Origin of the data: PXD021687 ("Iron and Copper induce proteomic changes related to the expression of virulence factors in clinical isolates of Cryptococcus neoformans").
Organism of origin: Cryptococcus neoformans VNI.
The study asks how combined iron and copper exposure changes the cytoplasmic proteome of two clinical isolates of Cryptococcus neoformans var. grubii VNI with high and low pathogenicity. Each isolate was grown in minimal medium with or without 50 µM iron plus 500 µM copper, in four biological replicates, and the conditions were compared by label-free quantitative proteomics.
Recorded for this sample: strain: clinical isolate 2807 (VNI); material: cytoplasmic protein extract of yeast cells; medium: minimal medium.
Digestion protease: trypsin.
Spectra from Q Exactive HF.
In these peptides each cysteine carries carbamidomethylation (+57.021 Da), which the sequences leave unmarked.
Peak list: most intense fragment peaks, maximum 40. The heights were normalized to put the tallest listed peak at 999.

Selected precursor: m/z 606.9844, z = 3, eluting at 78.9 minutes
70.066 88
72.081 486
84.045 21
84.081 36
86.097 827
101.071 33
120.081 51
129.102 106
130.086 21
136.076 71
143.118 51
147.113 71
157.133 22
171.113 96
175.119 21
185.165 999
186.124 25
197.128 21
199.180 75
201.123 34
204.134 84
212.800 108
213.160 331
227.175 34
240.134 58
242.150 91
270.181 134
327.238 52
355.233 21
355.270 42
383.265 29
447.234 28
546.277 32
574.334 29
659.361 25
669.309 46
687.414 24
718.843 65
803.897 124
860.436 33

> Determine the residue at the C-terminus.
Lysine, K.

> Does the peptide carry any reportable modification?
Negative.

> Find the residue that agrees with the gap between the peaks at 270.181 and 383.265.
Observed 113.084, residue mass 113.084, matched to leucine or isoleucine (L/I).

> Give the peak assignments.
y1 +K: 147.113
y2 +G: 204.134
y4 +GW: 447.234
y12++: 669.309
y13++ +V: 718.843
y15++ +GL: 803.897
y16++ +I: 860.436
b2 +VI: 213.160
b3 +G: 270.181
b4 +L: 383.265
y1-H2O: 129.102
y1-NH3: 130.086
y2-H2O: 186.124
a2: 185.165
a4: 355.270
Imm-V: 72.081
Imm-E-H2O: 84.045
Imm-K-NH3: 84.081
Imm-L/I: 86.097
Imm-F: 120.081

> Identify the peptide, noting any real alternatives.
VIGLVNGGFEKEEGWGK, probability 99%
Probably co-isolated: LGAINSINWAR, charge 2, m/z 607.84; its peaks: b2 171.113, y1 175.119, b3 242.150, b4 355.233, y4 546.277, y5 659.361